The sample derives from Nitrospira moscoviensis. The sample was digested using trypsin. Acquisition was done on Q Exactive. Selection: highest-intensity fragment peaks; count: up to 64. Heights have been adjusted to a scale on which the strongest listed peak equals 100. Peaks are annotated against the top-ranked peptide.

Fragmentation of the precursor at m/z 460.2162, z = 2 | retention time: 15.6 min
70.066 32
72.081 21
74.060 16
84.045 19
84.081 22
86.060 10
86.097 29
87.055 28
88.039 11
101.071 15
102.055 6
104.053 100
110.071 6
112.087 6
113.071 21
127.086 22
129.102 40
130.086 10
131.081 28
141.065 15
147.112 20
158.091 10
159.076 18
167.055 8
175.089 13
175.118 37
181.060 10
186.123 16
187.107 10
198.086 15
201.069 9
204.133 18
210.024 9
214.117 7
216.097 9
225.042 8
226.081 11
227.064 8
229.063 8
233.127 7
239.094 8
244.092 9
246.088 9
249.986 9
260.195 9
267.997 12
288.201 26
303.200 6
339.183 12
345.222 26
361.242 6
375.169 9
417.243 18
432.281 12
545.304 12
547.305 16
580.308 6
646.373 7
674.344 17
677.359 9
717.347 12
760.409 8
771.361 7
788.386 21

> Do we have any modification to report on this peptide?
No modifications to list.

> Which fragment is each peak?
175.12: y1, 288.20: y2, 417.24: y3, 545.30: y4, 674.34: y5, 788.39: y6, 246.09: b2, 158.09: y1-NH3, 771.36: y6-NH3, 229.06: b2-NH3, 84.05: Imm-E-H2O, 86.10: Imm-L/I, 87.06: Imm-N, 101.07: Imm-Q, 102.06: Imm-E, 104.05: Imm-M, 112.09: Imm-R-NH3

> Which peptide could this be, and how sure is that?
MNEQELR
Probability: 99%

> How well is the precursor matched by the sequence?
By calculation the m/z is 460.2187, which means an error of -5.5 ppm.

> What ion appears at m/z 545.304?
That's y4 at m/z 545.304, in other words the last 4 residues (QELR), charge 1+.